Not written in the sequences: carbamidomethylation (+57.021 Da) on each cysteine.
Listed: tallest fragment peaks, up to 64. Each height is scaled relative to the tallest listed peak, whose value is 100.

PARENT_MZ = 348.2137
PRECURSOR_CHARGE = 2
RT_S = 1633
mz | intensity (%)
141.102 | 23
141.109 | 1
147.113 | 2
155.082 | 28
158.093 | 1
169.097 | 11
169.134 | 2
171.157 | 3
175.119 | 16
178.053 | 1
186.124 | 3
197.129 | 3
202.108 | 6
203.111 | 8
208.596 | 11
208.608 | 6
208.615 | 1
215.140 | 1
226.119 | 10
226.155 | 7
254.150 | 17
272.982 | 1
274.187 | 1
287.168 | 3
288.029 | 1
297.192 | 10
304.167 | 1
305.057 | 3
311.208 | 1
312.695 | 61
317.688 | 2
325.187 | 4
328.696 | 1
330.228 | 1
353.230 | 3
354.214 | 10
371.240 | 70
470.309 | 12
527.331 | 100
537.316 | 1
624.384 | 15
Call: APGVPVR
ID confidence: almost certain
PTMs: none | Monoisotopic mass: 694.4126 Da | Precursor error: +0.3 ppm | Cleavages seen: 6 of 6 | Precursor neutral mass: 694.413 Da | Stretches of unproven order: none
Annotated peaks:
  141.102 a2
  155.082 int(PG)
  158.093 y1-NH3
  169.097 b2
  169.134 int(VP-CO)
  175.119 y1
  197.129 int(VP)
  226.119 b3
  254.150 int(PGV)
  274.187 y2
  297.192 a4
  312.695 y6 2+
  325.187 b4
  353.230 y3-H2O
  354.214 y3-NH3
  371.240 y3
  470.309 y4
  527.331 y5
  624.384 y6

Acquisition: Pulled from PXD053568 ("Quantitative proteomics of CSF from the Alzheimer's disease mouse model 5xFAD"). The sample derives from Mus musculus. Recorded for this sample: material: cerebrospinal fluid. Enzyme: trypsin. The instrument was Q Exactive HF, and the fragmentation method was HCD.